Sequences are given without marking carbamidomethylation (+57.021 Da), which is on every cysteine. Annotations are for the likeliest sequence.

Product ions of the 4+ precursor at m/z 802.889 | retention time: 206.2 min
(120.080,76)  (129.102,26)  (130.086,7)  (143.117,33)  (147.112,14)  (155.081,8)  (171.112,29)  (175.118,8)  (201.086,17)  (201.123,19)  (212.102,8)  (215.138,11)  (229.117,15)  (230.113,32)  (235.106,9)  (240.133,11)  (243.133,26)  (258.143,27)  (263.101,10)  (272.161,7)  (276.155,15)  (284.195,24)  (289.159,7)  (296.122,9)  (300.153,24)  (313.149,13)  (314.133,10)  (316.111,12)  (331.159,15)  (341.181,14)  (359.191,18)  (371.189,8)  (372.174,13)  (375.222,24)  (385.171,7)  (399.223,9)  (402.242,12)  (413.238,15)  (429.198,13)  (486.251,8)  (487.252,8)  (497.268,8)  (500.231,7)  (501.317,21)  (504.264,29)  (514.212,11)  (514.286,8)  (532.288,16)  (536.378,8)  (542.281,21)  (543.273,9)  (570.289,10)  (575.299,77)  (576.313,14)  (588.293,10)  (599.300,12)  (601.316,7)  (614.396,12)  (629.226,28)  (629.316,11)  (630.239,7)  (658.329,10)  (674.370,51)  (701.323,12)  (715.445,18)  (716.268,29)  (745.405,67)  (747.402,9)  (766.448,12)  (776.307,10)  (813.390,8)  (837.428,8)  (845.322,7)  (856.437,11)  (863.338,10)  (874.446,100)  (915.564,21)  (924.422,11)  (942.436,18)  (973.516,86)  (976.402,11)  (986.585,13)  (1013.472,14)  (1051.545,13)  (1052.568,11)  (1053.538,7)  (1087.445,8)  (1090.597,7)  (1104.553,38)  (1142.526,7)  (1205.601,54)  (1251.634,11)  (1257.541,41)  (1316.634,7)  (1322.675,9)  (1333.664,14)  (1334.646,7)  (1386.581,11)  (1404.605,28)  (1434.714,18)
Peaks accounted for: 147.112 -> y1; 276.155 -> y2; 375.222 -> y3; 504.264 -> y4; 575.299 -> y5; 674.370 -> y6; 745.405 -> y7; 874.446 -> y8; 973.516 -> y9; 1104.553 -> y10; 1205.601 -> y11; 1333.664 -> y12; 1434.714 -> y13; 171.112 -> b2; 284.195 -> b3; 413.238 -> b4; 542.281 -> b5; 629.316 -> b6; 813.390 -> b8; 942.436 -> b9; 1013.472 -> b10; 1142.526 -> b11; 1257.541 -> b12; 1404.605 -> b13; 129.102 -> y1-H2O; 130.086 -> y1-NH3; 258.143 -> y2-H2O; 486.251 -> y4-H2O; 856.437 -> y8-H2O; 1316.634 -> y12-NH3; 658.329 -> y12-H2O^2; 837.428 -> y16-H2O^2; 924.422 -> b9-H2O; 143.117 -> a2; 514.286 -> a5; 601.316 -> a6; 201.086 -> int. EA; 201.123 -> int. IS; 212.102 -> int. TQ-H2O; 215.138 -> int. IT; 229.117 -> int. VE; 230.113 -> int. TQ; 235.106 -> int. DF-CO; 243.133 -> int. LE; 263.101 -> int. DF; 272.161 -> int. GIT; 296.122 -> int. ESP-H2O; 300.153 -> int. VEA; 313.149 -> int. TQT-H2O; 314.133 -> int. ESP; 316.111 -> int. AED; 331.159 -> int. TQT; 359.191 -> int. SGIT; 371.189 -> int. EAVA; 372.174 -> int. LEE; 385.171 -> int. PSEA; 399.223 -> int. VEAV; 429.198 -> int. AEVE; 514.212 -> int. PSEAE; 120.080 -> imm(F)
Possible identities:
* GILEESPSEAEDFISGITQTMVEAVAEVEK: 99%
Modifications: none | Calculated mass: 3207.5381 Da | Intensity explained: 74% | Bonds covered: 24 of 29

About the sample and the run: Sampled organism(s): Homo sapiens. The sample: run type: fraction series; strain: HEK293; material: cells; dose: 1 mg peptide; fraction: 01. Proteolysis was carried out with trypsin. Method used for fragmentation: HCD.